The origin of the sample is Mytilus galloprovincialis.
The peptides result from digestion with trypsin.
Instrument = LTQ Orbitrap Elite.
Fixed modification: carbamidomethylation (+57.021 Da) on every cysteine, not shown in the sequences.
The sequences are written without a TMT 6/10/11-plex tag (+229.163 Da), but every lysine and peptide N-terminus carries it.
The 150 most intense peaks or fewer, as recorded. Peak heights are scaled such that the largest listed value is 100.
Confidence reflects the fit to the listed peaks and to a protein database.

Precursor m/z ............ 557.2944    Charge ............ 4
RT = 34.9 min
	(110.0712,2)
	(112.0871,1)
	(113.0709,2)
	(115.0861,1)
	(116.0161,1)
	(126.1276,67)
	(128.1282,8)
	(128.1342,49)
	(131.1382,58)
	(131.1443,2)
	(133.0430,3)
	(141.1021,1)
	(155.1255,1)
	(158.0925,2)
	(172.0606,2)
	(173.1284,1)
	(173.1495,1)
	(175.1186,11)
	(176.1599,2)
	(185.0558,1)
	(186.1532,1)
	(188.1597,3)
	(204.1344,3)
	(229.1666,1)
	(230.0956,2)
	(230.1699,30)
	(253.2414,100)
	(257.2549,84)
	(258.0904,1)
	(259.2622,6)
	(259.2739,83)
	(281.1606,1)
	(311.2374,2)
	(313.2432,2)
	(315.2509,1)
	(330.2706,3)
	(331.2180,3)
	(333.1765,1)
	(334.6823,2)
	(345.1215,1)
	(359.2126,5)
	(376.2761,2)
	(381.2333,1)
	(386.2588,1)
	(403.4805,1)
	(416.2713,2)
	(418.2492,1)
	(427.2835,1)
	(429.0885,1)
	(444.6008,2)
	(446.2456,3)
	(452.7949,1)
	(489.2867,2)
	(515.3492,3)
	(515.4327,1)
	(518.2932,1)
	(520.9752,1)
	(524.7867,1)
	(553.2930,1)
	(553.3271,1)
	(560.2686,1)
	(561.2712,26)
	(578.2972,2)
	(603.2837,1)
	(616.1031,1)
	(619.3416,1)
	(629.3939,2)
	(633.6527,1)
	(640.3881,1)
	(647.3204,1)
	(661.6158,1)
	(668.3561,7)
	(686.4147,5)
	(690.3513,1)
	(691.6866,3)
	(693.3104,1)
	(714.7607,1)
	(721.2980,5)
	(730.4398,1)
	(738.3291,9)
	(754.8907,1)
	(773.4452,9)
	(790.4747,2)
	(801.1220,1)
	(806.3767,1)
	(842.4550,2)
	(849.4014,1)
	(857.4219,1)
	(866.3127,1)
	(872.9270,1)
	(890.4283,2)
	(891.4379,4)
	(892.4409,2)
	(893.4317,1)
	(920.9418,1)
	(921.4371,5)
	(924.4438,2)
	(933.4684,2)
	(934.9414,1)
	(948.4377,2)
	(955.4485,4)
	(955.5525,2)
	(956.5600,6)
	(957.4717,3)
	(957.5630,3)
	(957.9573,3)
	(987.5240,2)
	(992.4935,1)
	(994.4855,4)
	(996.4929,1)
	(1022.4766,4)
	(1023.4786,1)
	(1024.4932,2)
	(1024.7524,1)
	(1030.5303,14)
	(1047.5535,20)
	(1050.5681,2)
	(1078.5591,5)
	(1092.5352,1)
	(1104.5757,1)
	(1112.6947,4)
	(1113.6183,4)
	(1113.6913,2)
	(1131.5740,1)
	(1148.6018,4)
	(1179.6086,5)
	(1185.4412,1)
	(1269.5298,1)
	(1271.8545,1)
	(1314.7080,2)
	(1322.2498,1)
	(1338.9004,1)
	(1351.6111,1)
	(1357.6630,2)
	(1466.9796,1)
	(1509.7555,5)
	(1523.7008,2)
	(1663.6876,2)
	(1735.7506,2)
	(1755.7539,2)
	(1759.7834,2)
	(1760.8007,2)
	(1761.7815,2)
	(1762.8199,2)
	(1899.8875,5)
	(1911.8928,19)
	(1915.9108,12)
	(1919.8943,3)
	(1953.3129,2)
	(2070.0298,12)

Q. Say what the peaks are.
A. 175.1186 y1 +R | 790.4747 y5 | 1047.5535 y7 +PC | 1148.6018 y8 +T | 359.2126 b1 +E | 446.2456 b2 +S | 561.2712 b3 +D | 721.2980 b4 +C | 1078.5591 b5 +K | 1179.6086 b6 +T | 158.0925 y1-NH3 | 515.3492 y2-NH3 | 629.3939 y3-NH3 | 686.4147 y4-NH3 | 773.4452 y5-NH3 | 933.4684 y6-NH3 | 1030.5303 y7-NH3 | 1131.5740 y8-NH3 | 331.2180 a1 | 418.2492 a2 | 693.3104 a4 | 1050.5681 a5 | 112.0871 immonium R-NH3 | 133.0430 immonium C(cam) | 230.1699 whole tag | 126.1276 reporter | 128.1282 reporter | 128.1342 reporter | 131.1382 reporter | 131.1443 reporter

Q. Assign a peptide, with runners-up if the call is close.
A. ESDCKTPCSGNKR
Reliability: 0.99

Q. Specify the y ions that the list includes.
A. y1, y5, y7 and y8.

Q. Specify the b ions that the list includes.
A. b1, b2, b3, b4, b5 and b6.

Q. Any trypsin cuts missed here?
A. Missed cleavage count: 2; located after K5 and K12.

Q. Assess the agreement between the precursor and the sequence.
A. With a calculated m/z of 557.2948, the error comes to -0.7 ppm.